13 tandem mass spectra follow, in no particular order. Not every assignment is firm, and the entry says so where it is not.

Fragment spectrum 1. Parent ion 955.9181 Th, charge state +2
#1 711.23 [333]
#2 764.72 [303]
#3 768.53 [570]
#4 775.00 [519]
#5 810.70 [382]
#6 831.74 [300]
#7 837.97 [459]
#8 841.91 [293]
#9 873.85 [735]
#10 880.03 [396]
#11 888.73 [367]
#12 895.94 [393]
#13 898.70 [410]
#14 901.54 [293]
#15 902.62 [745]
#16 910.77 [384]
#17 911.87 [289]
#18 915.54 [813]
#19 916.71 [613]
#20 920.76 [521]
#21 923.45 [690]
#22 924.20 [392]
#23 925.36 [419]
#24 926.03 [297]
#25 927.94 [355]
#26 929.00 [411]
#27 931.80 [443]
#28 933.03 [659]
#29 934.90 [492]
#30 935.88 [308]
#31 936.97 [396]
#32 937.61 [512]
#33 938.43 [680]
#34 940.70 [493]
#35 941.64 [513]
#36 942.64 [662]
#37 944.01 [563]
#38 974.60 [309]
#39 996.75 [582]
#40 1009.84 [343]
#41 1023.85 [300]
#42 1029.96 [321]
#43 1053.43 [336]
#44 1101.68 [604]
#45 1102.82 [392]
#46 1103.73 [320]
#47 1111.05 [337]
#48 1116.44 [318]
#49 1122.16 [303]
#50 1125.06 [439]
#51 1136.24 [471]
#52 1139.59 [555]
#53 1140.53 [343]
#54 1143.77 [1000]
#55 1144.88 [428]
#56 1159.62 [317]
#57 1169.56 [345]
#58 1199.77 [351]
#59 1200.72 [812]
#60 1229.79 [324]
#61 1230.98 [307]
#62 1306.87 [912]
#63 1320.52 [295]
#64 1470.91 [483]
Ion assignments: no assignments
Candidates, best first: not identified

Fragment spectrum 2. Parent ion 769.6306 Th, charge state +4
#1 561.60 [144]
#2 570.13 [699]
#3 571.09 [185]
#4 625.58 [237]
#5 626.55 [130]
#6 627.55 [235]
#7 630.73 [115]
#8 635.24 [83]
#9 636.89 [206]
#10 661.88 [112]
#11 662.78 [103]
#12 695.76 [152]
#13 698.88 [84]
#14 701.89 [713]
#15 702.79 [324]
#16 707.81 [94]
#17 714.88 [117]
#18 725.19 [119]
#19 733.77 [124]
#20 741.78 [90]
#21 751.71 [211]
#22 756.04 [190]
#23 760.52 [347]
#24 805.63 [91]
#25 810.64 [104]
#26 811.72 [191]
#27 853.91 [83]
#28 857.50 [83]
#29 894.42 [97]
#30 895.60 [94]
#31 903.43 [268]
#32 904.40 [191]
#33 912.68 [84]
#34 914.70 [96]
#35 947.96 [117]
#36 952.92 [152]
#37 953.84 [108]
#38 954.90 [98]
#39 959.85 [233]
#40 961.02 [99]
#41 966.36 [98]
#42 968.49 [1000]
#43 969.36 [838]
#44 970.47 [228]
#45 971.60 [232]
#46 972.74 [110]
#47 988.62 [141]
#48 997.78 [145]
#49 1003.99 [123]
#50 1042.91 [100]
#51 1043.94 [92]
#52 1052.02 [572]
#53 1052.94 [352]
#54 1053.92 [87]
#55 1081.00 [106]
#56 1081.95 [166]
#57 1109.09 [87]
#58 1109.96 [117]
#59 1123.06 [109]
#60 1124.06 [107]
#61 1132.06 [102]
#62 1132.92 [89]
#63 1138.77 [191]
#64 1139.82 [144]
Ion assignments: 625.58 is y4, 811.72 is y5, 912.68 is y6, 1138.77 is y8, 570.13 is y8++, 853.91 is y13++, 903.43 is y14++, 952.92 is y15++, 1052.02 is y17++, 857.50 is b8, 914.70 is b9, 971.60 is b10, 635.24 is b13++, 972.74 is b10 iso1, 1139.82 is y8 iso1
Candidates, best first:
1) MHIAEMGSGGPTVVLLHGFPETWYTWR selected as M+3, secure, 99%
Stretches of unproven order: M1-S8, P11-T12, L15-F19, P20-E21, Y24-R27

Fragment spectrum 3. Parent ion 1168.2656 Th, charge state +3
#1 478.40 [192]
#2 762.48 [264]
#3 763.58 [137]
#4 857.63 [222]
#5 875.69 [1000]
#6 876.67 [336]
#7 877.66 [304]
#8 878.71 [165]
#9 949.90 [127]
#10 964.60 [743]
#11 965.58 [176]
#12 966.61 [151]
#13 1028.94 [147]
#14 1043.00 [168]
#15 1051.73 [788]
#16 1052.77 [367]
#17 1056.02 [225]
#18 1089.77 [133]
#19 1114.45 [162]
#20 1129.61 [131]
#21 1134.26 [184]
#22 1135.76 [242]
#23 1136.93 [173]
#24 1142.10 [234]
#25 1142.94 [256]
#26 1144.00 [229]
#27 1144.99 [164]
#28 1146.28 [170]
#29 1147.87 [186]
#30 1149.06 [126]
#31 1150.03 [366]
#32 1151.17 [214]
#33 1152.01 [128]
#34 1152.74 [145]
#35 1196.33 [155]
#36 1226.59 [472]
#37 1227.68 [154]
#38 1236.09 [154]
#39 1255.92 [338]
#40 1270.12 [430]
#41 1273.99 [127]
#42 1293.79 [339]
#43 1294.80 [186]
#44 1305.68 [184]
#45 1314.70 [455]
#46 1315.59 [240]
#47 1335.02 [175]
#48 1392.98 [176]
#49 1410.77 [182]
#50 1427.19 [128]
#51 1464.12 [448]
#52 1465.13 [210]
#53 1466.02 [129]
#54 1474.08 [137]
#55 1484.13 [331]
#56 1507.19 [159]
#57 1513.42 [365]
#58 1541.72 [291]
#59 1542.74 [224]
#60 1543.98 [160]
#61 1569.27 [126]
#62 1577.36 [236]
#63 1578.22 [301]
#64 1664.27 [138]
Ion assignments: no assignments
Candidates, best first: unknown

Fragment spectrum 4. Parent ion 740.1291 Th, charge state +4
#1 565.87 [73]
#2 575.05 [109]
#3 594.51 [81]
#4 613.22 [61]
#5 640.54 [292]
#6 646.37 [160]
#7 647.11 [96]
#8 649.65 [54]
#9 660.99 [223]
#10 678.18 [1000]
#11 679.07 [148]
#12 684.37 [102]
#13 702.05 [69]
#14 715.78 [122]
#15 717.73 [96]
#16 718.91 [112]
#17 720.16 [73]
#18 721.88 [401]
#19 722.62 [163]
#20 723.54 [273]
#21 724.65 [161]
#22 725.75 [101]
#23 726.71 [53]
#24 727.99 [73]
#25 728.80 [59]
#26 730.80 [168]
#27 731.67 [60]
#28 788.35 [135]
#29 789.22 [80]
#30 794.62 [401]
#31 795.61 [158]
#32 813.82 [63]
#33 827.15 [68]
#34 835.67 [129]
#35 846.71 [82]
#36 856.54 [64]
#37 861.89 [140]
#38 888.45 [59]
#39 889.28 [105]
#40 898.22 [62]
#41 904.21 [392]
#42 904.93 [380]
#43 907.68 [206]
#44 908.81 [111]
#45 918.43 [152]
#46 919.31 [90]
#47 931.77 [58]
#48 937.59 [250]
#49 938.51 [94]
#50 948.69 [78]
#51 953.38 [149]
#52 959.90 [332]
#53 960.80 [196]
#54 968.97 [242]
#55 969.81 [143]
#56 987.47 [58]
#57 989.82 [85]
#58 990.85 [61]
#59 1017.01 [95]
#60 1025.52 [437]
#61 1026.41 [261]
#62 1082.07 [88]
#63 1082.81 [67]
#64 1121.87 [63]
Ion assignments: 594.51 is y5, 723.54 is y6, 794.62 is y7, 907.68 is y8, 1121.87 is y10, 1025.52 is b18++, 721.88 is b19+++, 861.89 is y23+++ or b15++, 724.65 is y6 iso1, 795.61 is y7 iso1, 908.81 is y8 iso1
Candidates, best first:
1) KVFGDSN[+0.9840]LHTITM[+15.9949]NFLTILAEDGQFK selected as M+1, uncertain, 40%
2) KVFGDSNLHTITM[+15.9949]N[+0.9840]FLTILAEDGQFK selected as M+1, outside chance, 35%

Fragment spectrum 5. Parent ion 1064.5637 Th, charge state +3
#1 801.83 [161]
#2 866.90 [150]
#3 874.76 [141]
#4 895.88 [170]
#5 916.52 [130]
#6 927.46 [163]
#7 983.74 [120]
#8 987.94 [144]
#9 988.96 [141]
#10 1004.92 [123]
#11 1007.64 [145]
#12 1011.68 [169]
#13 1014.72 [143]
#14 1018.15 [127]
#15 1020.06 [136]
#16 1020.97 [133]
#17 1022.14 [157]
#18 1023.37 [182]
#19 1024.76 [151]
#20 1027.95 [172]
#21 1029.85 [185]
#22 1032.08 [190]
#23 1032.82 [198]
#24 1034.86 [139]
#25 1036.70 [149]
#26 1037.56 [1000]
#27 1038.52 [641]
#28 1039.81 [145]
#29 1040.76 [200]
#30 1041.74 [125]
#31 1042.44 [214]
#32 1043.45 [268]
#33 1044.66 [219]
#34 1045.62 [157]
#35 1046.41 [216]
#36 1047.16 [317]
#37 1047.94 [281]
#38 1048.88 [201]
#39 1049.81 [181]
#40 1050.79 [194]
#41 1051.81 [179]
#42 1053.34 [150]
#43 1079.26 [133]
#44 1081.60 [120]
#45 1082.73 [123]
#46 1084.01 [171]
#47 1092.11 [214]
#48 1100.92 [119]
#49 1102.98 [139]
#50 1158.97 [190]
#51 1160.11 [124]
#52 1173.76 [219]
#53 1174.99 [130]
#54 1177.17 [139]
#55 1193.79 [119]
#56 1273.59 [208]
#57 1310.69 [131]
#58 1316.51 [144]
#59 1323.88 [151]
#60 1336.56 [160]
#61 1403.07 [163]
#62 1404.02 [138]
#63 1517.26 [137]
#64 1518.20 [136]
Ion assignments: 1043.45 is b10
Candidates, best first:
1) HALVVHSEGLDEM[+15.9949]SPLGPGFILEVTPTSIK selected as M+2, outside chance, 35%

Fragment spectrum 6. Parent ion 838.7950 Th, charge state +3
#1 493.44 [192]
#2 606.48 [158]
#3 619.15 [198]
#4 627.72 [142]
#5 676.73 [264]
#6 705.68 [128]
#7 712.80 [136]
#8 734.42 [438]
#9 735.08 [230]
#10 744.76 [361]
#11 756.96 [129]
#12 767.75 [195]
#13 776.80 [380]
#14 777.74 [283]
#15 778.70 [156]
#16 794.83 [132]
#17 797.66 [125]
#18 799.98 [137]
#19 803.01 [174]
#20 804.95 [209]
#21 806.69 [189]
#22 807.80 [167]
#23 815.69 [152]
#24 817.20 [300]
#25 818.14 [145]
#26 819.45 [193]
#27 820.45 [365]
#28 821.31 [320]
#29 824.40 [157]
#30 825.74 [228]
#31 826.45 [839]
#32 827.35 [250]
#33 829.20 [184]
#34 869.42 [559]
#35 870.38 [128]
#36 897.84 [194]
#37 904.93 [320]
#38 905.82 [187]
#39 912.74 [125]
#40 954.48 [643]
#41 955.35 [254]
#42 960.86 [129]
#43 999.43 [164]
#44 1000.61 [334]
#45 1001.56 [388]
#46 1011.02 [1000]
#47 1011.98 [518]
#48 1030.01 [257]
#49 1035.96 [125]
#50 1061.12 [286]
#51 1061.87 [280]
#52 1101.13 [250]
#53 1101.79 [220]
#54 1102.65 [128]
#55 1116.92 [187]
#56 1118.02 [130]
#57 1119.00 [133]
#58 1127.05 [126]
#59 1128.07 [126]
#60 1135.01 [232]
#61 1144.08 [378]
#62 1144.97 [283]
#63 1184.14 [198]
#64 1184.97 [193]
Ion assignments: 606.48 is y5, 825.74 is y16++, 776.80 is b16++, 869.42 is b18++, 904.93 is b19++, 954.48 is b20++, 1011.02 is b21++, 1061.12 is b22++
Candidates, best first:
1) KDGHAVVVGGGYIGLELAAVLTMNK selected as M+2, secure, 99%
Stretches of unproven order: K1-G9, G10-E16, L17-A18, M23-K25

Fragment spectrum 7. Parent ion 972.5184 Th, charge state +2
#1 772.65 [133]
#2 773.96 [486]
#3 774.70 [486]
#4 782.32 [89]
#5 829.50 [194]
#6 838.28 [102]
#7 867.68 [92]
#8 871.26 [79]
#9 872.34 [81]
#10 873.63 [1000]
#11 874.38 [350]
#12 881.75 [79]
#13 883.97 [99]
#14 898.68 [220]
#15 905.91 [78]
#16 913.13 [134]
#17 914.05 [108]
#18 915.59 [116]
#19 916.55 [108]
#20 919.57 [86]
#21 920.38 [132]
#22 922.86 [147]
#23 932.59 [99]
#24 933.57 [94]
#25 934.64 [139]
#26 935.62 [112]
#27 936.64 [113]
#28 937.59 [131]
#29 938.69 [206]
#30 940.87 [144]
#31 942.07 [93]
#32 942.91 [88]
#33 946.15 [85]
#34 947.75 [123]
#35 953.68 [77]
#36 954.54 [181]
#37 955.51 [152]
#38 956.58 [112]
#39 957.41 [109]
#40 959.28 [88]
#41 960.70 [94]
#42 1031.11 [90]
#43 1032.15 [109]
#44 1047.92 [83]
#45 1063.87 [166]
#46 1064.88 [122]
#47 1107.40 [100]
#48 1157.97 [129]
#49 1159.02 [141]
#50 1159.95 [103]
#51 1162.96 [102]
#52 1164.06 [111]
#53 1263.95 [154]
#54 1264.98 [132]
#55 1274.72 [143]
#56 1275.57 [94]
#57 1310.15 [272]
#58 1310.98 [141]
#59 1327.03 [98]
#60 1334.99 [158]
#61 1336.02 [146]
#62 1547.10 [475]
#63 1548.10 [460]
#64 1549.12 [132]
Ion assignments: 934.64 is y8, 1063.87 is y9, 1162.96 is y10, 1263.95 is y11, 1334.99 is y12, 1547.10 is y14, 773.96 is y14++, 838.28 is y15++, 881.75 is b9, 1064.88 is y9 iso1, 1264.98 is y11 iso1, 1336.02 is y12 iso1, 1548.10 is y14 iso1
Candidates, best first:
1) IGVQPN[+0.9840]ATVESFQNAVLR, uncertain, 40%

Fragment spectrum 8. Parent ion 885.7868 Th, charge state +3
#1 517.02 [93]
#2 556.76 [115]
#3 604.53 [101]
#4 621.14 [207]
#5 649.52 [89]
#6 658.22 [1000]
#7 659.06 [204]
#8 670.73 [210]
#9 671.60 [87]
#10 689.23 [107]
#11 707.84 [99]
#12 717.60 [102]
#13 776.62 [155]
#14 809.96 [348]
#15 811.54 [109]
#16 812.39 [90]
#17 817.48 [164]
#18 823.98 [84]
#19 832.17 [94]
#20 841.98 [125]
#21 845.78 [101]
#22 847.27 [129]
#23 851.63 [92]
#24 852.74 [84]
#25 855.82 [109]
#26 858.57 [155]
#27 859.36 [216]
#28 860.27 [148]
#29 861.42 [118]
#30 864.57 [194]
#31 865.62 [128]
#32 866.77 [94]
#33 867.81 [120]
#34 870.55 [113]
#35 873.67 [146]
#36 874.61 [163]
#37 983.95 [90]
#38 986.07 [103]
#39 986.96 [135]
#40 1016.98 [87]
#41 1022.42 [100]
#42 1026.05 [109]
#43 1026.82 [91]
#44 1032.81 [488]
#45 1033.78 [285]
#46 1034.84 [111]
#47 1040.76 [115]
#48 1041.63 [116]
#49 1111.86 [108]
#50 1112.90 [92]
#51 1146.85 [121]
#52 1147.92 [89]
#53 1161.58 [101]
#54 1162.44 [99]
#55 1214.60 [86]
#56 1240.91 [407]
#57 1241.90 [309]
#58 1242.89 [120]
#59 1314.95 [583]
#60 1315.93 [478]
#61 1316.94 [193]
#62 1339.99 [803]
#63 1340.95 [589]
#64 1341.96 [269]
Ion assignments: 604.53 is y6, 717.60 is y7, 864.57 is y8, 1032.81 is y10, 658.22 is y13++, 983.95 is y19++, 1146.85 is y23++, 1040.76 is b11, 1111.86 is b12, 621.14 is b13++, 1339.99 is b14, 670.73 is b14++, 1240.91 is b13 or b26++, 865.62 is y8 iso1, 1033.78 is y10 iso1, 1112.90 is b12 iso1, 1340.95 is b14 iso1
Candidates, best first:
1) APPPTGPAGFFAEVPAN[+0.9840]PAFIDGVASR selected as M+1, favoured, 65%
2) APPPTGPAGFFAEVPANPAFIDGVASR selected as M+2, outside chance, 25%
The extra dalton could be deamidation or an isotope peak.
Protein match: Alpha/beta hydrolase fold-3 domain-containing protein (SELMODRAFT_169813, D8RB57); Residues: 27-53

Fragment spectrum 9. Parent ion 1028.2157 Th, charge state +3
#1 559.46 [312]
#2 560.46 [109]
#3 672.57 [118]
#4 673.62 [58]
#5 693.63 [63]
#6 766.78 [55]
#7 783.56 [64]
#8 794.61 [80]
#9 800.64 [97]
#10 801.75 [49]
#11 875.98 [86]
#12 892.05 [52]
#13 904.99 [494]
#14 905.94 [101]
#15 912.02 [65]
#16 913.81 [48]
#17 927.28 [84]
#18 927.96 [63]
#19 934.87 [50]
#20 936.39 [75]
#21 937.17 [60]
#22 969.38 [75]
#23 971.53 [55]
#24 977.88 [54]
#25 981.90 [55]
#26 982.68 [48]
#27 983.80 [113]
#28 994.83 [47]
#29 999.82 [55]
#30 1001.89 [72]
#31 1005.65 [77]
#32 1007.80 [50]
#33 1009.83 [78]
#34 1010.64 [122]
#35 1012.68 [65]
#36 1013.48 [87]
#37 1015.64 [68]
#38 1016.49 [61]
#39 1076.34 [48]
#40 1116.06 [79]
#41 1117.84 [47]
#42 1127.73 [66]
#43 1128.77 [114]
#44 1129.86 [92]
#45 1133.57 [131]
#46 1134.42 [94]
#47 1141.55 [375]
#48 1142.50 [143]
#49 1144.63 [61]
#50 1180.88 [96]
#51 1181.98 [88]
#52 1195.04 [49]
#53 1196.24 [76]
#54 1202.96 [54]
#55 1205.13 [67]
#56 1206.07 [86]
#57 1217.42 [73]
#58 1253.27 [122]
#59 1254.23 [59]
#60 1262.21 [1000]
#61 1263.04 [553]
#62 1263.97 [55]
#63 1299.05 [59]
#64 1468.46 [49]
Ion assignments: 559.46 is y4, 672.57 is y5, 800.64 is y6, 913.81 is y7, 693.63 is b7, 794.61 is b8, 1180.88 is b12, 1141.55 is b23++, 1206.07 is b24++, 1262.21 is b25++, 1468.46 is b28++, 1010.64 is y8-H2O, 1253.27 is b25-H2O++, 560.46 is y4 iso1, 673.62 is y5 iso1, 801.75 is y6 iso1, 1181.98 is b12 iso1
Candidates, best first:
1) SGLPPLQTPTSTPTGFLSGLTN[+0.9840]IQLPWEK selected as M+1, favoured, 75%
2) SGLPPLQTPTSTPTGFLSGLTNIQLPWEK selected as M+2, outside chance, 5%
The extra dalton could be deamidation or an isotope peak.

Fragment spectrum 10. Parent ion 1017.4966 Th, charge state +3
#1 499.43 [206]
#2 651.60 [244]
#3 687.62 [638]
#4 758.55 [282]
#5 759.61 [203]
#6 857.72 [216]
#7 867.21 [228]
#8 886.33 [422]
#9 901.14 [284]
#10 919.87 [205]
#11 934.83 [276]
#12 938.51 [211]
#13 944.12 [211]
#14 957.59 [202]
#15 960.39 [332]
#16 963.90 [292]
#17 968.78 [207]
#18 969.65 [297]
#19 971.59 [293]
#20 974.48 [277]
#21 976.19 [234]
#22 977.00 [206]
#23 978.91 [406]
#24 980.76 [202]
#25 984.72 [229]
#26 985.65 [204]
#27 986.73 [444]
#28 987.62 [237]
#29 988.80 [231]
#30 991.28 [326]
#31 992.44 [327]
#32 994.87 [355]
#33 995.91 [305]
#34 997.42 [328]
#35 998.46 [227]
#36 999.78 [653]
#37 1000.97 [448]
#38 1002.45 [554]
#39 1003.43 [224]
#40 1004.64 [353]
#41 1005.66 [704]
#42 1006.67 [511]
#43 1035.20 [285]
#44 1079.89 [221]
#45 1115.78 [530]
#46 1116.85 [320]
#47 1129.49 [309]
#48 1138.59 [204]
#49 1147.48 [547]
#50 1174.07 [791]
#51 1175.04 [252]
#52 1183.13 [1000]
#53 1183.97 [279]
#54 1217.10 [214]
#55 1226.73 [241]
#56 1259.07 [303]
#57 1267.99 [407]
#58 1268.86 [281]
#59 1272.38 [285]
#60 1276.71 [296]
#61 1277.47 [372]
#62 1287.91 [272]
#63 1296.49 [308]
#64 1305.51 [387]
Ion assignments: 499.43 is y5, 687.62 is y7, 758.55 is y8, 857.72 is y9, 986.73 is y10, 1115.78 is y11, 651.60 is y13++, 1147.48 is b22++, 1305.51 is b26++, 969.65 is y10-NH3, 987.62 is y10 iso1, 1116.85 is y11 iso1
Candidates, best first:
1) AVSSHGTIMTLSSW[+31.9898]ATSSVEEVASTGPGIR, outside chance, 30%

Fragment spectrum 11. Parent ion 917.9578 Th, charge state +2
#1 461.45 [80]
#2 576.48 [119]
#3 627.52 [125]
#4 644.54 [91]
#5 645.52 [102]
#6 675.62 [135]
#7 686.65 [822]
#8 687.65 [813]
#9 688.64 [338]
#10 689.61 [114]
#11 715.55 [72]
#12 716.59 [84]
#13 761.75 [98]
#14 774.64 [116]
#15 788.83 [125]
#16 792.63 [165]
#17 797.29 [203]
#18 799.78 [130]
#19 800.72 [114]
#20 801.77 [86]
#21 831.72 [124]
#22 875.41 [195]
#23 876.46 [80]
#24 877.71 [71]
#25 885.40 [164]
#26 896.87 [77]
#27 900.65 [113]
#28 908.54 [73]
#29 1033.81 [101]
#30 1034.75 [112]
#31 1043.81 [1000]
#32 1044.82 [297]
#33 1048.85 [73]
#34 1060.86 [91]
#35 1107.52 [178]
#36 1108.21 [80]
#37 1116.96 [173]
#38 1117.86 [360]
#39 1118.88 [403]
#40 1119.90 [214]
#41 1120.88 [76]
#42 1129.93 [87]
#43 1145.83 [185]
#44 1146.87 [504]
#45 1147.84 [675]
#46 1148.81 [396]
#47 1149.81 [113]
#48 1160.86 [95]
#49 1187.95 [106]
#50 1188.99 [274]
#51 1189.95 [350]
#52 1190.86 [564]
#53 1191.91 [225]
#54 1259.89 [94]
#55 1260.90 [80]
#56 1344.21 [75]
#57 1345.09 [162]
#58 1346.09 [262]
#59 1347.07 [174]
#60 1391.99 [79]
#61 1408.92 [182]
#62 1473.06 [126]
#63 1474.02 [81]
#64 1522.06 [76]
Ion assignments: 461.45 is y3, 576.48 is y4, 675.62 is y5, 831.72 is y7, 1043.81 is y9, 1190.86 is y10, 1408.92 is y11, 1522.06 is y12, 761.75 is y12++, 797.29 is y13++, 645.52 is b5, 792.63 is b6, 1160.86 is b10, 1259.89 is b11, 1391.99 is y11-NH3, 627.52 is b5-H2O, 774.64 is y6 or b6-H2O, 1044.82 is y9 iso1, 1191.91 is y10 iso1, 1260.90 is b11 iso1
Candidates, best first:
1) EIALW[+31.9898]FPDGVVDWQK, probable, 90%
Stretches of unproven order: E1-I2, P7-D8, G9-V10, W13-K15

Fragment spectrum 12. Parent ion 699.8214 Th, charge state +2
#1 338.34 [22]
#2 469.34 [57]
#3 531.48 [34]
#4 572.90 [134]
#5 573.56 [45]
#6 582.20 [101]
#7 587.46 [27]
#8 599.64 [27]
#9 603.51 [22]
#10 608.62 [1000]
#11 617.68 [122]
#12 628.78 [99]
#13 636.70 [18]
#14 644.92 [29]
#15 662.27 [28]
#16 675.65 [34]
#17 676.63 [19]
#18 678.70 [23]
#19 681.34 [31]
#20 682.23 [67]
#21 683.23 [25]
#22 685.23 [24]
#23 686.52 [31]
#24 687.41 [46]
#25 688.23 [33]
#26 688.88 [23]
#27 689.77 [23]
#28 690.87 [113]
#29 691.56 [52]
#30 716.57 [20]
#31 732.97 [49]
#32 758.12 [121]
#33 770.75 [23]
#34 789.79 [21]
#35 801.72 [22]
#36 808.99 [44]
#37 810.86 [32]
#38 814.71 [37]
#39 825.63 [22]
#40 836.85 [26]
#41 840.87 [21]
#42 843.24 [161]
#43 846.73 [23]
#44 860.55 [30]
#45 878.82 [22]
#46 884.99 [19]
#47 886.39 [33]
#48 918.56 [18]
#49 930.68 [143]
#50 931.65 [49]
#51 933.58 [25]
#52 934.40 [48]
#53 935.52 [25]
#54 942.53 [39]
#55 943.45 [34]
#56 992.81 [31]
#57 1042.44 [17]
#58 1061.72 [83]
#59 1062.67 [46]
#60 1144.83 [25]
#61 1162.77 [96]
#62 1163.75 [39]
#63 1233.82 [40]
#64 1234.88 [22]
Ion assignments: 338.34 is y3, 469.34 is y4, 825.63 is y8, 930.68 is b10, 1061.72 is b11, 1162.77 is b12, 1233.82 is b13, 686.52 is b7-NH3, 690.87 is prec-H2O++, 931.65 is b10 iso1, 1062.67 is b11 iso1, 1163.75 is b12 iso1, 1234.88 is b13 iso1
Candidates, best first:
1) NPGASFEGGIMTAF, favoured, 70%

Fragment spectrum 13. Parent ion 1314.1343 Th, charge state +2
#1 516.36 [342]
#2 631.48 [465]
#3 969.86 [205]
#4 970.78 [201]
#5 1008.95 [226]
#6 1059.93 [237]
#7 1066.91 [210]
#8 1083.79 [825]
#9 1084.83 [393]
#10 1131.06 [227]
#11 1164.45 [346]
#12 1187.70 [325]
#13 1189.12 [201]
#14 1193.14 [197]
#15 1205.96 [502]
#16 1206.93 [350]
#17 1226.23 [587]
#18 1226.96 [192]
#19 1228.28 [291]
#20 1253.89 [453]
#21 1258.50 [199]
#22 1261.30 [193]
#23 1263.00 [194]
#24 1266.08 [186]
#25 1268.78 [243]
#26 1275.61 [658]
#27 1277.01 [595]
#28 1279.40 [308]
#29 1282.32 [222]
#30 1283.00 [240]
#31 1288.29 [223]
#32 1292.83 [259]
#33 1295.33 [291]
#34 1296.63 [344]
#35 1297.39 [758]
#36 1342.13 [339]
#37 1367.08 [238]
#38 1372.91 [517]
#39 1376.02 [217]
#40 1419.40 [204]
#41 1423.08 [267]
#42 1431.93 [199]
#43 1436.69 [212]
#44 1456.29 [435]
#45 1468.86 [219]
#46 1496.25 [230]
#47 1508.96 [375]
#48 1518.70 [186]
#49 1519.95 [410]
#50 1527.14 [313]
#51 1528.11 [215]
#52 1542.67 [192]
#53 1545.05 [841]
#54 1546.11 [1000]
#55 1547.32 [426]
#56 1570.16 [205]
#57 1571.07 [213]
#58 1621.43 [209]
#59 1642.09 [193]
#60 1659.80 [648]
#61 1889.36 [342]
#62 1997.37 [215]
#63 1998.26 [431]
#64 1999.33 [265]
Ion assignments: 516.36 is y5, 631.48 is y6, 1205.96 is y11, 1545.05 is y14, 969.86 is b8, 1083.79 is b9, 1423.08 is b12, 1570.16 is b13, 1997.37 is b17, 1642.09 is y15-NH3, 1066.91 is b9-NH3, 1292.83 is b11-NH3, 1084.83 is b9 iso1, 1206.93 is y11 iso1, 1546.11 is y14 iso1, 1571.07 is b13 iso1
Candidates, best first:
1) FKAETYTQNPELFNELAN[+0.9840]GQSPK, uncertain, 45%

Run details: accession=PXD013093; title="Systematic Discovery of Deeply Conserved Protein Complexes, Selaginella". The specimen is from Selaginella moellendorffii. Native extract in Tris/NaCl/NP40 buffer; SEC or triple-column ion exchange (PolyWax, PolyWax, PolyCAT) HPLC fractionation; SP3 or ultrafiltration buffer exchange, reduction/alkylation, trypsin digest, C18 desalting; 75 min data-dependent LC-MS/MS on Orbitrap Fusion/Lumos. The peptides come from proteins digested with trypsin. Instrument used: Orbitrap Fusion Lumos. MS2 resolution: low (0.5 m/z tolerance).